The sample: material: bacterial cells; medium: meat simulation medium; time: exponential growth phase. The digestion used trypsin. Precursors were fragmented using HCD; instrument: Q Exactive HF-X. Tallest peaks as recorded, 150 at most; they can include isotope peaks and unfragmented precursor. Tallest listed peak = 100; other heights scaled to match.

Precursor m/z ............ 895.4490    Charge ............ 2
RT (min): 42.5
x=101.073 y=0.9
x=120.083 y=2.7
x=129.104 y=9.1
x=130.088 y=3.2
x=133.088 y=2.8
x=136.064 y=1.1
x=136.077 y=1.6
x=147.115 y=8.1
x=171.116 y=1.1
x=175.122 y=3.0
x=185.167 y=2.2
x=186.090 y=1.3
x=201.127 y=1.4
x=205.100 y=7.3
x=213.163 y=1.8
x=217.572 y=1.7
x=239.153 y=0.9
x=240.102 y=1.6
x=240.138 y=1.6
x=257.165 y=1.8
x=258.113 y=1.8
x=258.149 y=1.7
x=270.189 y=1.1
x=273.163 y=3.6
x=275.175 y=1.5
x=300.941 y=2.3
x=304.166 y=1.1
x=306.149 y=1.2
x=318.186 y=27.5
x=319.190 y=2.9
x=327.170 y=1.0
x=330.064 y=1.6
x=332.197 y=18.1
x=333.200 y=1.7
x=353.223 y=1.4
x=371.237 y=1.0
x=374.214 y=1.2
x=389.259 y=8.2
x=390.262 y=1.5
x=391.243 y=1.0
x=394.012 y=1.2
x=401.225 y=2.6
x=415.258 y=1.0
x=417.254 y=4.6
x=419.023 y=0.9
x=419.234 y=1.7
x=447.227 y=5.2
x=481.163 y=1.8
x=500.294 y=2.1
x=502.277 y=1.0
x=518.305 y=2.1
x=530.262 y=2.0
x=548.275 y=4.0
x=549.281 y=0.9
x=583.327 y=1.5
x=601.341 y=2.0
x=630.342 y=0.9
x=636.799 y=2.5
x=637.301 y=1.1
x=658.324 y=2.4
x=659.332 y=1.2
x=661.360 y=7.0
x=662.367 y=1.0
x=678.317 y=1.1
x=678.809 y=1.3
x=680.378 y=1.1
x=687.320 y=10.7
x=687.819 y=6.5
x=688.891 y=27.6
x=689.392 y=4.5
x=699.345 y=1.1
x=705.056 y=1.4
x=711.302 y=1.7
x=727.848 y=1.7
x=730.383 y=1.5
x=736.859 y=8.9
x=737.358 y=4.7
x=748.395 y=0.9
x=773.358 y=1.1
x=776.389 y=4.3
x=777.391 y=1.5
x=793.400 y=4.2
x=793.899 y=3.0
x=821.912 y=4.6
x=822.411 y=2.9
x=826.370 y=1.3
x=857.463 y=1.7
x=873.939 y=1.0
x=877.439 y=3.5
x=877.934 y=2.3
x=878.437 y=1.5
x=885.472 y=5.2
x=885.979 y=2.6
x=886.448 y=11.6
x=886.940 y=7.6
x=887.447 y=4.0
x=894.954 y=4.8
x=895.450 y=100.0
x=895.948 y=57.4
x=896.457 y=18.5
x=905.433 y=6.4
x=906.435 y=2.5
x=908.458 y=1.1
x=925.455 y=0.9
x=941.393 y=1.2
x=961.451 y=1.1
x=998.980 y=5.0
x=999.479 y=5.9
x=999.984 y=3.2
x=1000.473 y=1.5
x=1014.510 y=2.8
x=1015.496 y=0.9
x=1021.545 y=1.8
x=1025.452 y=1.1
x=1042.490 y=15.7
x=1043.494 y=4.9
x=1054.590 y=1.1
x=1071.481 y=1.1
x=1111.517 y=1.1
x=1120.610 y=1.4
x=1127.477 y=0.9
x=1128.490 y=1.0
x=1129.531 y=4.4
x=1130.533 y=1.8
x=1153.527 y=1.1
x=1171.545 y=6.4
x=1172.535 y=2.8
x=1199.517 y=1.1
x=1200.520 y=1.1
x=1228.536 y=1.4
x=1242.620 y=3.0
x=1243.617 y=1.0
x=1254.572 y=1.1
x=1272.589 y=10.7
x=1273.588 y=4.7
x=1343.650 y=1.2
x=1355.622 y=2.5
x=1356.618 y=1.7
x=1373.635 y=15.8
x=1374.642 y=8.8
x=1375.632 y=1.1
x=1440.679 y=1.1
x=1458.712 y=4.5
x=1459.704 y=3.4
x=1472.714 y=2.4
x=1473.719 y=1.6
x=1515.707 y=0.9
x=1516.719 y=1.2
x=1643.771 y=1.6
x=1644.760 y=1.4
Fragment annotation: 101.073 is immonium Q | 120.083 is immonium F | 129.104 is y1-18 | 130.088 is y1-17 | 147.115 is y1 | 171.116 is int. GL | 185.167 is int. LV-28 | 186.090 is int. GQ | 201.127 is int. VT | 205.100 is b2 | 213.163 is int. LV | 257.165 is y2-18 | 258.149 is y2-17 | 275.175 is y2 | 318.186 is b3 | 319.190 is b3 iso1 | 332.197 is y3 | 333.200 is y3 iso1 | 371.237 is int. GLVT | 389.259 is a4 | 390.262 is a4 iso1 | 415.258 is int. LVTT | 417.254 is b4 | 447.227 is y4 | 500.294 is b5-18 | 518.305 is b5 | 530.262 is y5-18 | 548.275 is y5 | 549.281 is y5 iso1 | 601.341 is b6-18 | 636.799 is y11^2 | 637.301 is y11^2 iso1 | 661.360 is y6 | 662.367 is y6 iso1 | 678.317 is y12-18^2 | 678.809 is y12-17^2 | 687.320 is y12^2 | 687.819 is y12^2 iso1 | 727.848 is y13-18^2 | 730.383 is b7-18 | 736.859 is y13^2 | 737.358 is y13^2 iso1 | 748.395 is b7 | 776.389 is y7 | 777.391 is y7 iso1 | 793.400 is y14^2 | 793.899 is y14^2 iso1 | 821.912 is y15^2 | 822.411 is y15^2 iso1 | 886.448 is precursor-18^2 | 895.450 is precursor^2 | 895.948 is precursor^2 iso1 | 896.457 is precursor^2 iso2 | 905.433 is y8 | 906.435 is y8 iso1 | 1014.510 is b9 | 1042.490 is y9 | 1043.494 is y9 iso1 | 1111.517 is b10-18 | 1129.531 is b10 | 1130.533 is b10 iso1 | 1153.527 is y10-18 | 1171.545 is y10 | 1242.620 is b11 | 1243.617 is b11 iso1 | 1254.572 is y11-18 | 1272.589 is y11 | 1273.588 is y11 iso1 | 1355.622 is y12-18 | 1356.618 is y12-18 iso1 | 1373.635 is y12 | 1374.642 is y12 iso1 | 1440.679 is b13-18 | 1472.714 is y13 | 1473.719 is y13 iso1 | 1515.707 is b14 | 1516.719 is b14 iso1 | 1643.771 is b15 | 1644.760 is b15 iso1
Best match: FGLVTTEHEDLTDGQK (near certain, 99%)
Molecular formula: C77H120N20O29; Monoisotopic mass: 1788.8530 Da; Precursor error: +17.0 ppm; Bonds covered: 15 of 15; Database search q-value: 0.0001